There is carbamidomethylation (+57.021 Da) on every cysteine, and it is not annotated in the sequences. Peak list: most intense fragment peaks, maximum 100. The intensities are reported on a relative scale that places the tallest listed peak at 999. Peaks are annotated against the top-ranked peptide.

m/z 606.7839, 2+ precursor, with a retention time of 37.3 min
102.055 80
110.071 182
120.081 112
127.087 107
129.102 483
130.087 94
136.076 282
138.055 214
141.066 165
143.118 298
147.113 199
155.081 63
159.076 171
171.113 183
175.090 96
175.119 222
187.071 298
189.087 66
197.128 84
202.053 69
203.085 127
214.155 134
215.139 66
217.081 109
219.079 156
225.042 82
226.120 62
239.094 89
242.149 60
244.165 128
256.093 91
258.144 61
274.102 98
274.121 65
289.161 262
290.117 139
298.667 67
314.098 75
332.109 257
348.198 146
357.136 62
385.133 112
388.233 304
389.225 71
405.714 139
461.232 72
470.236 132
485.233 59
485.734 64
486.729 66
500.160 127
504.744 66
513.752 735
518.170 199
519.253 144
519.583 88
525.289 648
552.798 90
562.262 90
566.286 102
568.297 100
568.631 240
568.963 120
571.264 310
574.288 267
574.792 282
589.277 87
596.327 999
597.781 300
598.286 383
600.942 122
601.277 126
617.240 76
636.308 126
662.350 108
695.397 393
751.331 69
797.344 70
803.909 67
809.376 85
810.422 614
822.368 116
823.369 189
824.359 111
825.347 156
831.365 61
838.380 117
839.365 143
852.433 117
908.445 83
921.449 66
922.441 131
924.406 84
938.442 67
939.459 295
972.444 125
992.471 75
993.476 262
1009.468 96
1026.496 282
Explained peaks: 175.12 = y1 | 289.16 = y2 | 388.23 = y3 | 525.29 = y4 | 596.33 = y5 | 298.67 = y5(2+) | 695.40 = y6 | 348.20 = y6(2+) | 810.42 = y7 | 405.71 = y7(2+) | 939.46 = y8 | 470.24 = y8(2+) | 1026.50 = y9 | 513.75 = y9(2+) | 571.26 = y10(2+) | 187.07 = b2 | 274.10 = b3 | 518.17 = b5 | 617.24 = b6 | 924.41 = b9 | 921.45 = y8-H2O | 922.44 = y8-NH3 | 461.23 = y8-H2O(2+) | 1009.47 = y9-NH3 | 504.74 = y9-H2O(2+) | 562.26 = y10-H2O(2+) | 256.09 = b3-H2O | 385.13 = b4-H2O | 500.16 = b5-H2O | 159.08 = a2 | 597.78 = prec-H2O(2+) | 143.12 = internal VA-CO | 171.11 = internal VA | 189.09 = internal SE-CO | 217.08 = internal SE | 314.10 = internal DSE-H2O | 332.11 = internal DSE | 102.06 = imm(E) | 110.07 = imm(H) | 598.29 = prec-H2O(2+) isotope
Proposed sequence: ADSEDVAHVNR
Posterior probability: 0.99
Other candidates: -
Precursor mass error: +0.1 ppm; Share of listed intensity explained: 56%; Bonds covered: 10 of 10; Peptide ends: one end was not made by the enzyme

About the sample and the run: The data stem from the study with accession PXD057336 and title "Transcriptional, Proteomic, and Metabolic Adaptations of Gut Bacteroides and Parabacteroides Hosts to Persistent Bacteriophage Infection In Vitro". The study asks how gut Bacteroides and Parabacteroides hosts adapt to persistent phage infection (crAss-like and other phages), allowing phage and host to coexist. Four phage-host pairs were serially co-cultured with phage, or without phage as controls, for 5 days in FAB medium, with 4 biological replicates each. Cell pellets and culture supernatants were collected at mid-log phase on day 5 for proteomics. Cleaved with trypsin. Fragmentation: HCD; instrument: Orbitrap Exploris 480.